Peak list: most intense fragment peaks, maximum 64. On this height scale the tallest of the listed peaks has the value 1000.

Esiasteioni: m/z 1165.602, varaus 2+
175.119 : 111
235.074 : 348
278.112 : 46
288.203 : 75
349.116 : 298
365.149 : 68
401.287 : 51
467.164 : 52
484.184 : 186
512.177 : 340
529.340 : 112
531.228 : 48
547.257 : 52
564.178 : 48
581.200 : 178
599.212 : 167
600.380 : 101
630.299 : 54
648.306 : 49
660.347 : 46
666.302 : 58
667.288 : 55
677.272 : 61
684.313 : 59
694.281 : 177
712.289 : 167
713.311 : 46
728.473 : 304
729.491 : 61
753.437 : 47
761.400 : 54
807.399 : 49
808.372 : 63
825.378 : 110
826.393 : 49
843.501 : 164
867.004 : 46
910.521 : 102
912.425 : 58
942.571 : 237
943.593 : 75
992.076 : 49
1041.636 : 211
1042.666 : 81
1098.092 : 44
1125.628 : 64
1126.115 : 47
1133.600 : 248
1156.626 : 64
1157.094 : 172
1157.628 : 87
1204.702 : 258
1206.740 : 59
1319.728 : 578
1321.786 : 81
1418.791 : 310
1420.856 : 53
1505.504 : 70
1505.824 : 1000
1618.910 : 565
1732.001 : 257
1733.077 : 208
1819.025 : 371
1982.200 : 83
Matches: {"M(ox)SNYSLLSVDYVVDKAQLLR": "99%"}
Mods: oxidation on M1; Formula: C103H168N26O33S; Protein: Sulfotransferase 2A1 (SULT2A1, Q06520); Location: 228-247; Precursor neutral mass: 2329.189 Da
Peaks accounted for: 175.119 y1, 288.203 y2, 401.287 y3, 529.340 y4, 600.380 y5, 728.473 y6, 843.501 y7, 942.571 y8, 1041.636 y9, 1204.702 y10, 1319.728 y11, 1418.791 y12, 1505.824 y13, 1618.910 y14, 1732.001 y15, 1819.025 y16, 235.074 b2, 349.116 b3, 512.177 b4, 599.212 b5, 712.289 b6, 825.378 b7, 581.200 b5-H2O, 694.281 b6-H2O, 484.184 a4, 1133.600 precursor-CH4SO^2, 1157.094 precursor-NH3^2, 278.112 internal NY

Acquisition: The sample was sourced from Homo sapiens. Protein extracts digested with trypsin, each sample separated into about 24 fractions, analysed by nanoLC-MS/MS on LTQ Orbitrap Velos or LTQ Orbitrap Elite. Cleaved with trypsin. The experiment used HCD for fragmentation.